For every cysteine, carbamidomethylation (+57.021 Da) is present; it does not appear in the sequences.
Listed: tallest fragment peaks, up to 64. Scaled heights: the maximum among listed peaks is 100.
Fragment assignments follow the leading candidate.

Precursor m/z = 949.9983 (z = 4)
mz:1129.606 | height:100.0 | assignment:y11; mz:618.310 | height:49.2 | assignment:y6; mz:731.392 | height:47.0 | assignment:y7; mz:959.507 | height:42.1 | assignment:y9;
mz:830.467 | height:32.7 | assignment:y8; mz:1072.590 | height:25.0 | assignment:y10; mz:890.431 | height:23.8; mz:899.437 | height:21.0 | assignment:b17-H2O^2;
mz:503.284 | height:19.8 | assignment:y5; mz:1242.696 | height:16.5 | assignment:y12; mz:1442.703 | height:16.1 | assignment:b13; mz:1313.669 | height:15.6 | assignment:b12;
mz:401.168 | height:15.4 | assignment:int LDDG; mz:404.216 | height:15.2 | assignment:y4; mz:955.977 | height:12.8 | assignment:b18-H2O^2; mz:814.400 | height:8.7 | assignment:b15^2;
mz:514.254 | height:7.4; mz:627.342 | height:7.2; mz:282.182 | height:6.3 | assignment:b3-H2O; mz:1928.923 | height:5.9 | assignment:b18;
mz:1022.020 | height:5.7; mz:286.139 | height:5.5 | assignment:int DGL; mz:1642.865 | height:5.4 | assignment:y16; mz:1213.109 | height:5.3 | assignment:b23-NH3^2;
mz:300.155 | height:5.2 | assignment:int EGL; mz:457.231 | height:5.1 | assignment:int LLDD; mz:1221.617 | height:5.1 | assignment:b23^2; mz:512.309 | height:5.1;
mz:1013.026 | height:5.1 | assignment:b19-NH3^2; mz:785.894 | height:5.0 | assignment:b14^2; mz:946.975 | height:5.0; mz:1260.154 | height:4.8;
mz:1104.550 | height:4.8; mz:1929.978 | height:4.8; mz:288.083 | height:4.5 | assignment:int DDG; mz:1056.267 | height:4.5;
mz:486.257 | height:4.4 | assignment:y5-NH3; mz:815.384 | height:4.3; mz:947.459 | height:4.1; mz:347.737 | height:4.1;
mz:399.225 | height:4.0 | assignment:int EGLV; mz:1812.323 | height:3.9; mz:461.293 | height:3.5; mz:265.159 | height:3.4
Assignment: ISVTYEGLVHDVEQGSTILLDDGLIGLEVLDVDAAK
Certainty: 90%
PTMs: none
Formula: C168H274N40O59
Error: -0.8 ppm
Explained intensity: 84%
Bonds covered: 16 of 35
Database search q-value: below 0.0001
Neutral mass: 3795.964 Da
Order taken from the database: I1-V12, S16-I18, D21-G23, D33-K36

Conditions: The study's record names Escherichia coli and Bacillus subtilis subsp. subtilis 6051-HGW. Conditions of this sample: strain: ATCC 6051; material: cells; medium: Bacillus minimal medium with glucose; treatment: glucose-2-13C labeling; dose: 0% 13C2 glucose (natural abundance). The digestion used trypsin. The peptide ions were fragmented by HCD; the mass spectrometer was Q Exactive Plus.